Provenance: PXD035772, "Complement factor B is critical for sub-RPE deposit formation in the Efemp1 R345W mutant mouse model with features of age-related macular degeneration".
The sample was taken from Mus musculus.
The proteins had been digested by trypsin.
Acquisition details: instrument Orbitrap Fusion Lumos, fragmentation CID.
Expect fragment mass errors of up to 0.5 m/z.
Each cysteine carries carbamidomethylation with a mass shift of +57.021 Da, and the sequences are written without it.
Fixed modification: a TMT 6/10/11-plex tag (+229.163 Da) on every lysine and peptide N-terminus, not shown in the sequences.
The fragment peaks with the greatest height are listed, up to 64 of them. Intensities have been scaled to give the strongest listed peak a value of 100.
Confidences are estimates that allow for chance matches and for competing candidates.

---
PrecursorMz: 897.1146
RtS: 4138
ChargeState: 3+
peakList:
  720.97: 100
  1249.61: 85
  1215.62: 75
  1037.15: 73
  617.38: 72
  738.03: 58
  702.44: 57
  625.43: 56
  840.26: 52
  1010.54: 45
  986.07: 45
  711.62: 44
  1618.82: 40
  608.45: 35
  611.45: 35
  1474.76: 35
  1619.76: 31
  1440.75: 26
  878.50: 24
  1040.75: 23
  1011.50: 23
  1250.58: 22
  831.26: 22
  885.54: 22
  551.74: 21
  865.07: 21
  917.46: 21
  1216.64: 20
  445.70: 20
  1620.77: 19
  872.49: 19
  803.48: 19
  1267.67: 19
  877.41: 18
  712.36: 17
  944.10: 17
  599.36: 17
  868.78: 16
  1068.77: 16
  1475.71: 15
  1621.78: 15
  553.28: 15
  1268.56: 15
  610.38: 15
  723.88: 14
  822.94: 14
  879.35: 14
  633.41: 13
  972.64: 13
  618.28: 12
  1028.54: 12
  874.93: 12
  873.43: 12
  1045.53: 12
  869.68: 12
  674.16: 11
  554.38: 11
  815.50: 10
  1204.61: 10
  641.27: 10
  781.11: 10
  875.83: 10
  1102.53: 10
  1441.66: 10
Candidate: GEHGPP(+15.99)GPAGFPGAP(+15.99)GQNGEP(+15.99)GAK
How sure: moderate, 65%
Lower-ranked matches: n/a
Measured neutral mass: 2688.322 Da
Peak labels: 551.74: b10 2+ or y9 2+; 553.28: b3; 599.36: y4-H2O; 608.45: y10 2+; 610.38: b4; 617.38: y4; 618.28: y4 M+1; 625.43: b11 2+; 674.16: b12 2+; 702.44: b13 2+; 720.97: y13 2+; 738.03: b14 2+; 803.48: y6; 822.94: y15 2+ or b16 2+; 877.41: b7; 917.46: y7; 944.10: b18 2+; 972.64: b19 2+; 1037.15: b20 2+; 1040.75: y20 2+; 1045.53: y8 or b9; 1102.53: y9 or b10; 1215.62: y10; 1216.64: y10 M+1; 1249.61: b11; 1250.58: b11 M+1; 1440.75: y13; 1441.66: y13 M+1; 1474.76: b14; 1475.71: b14 M+1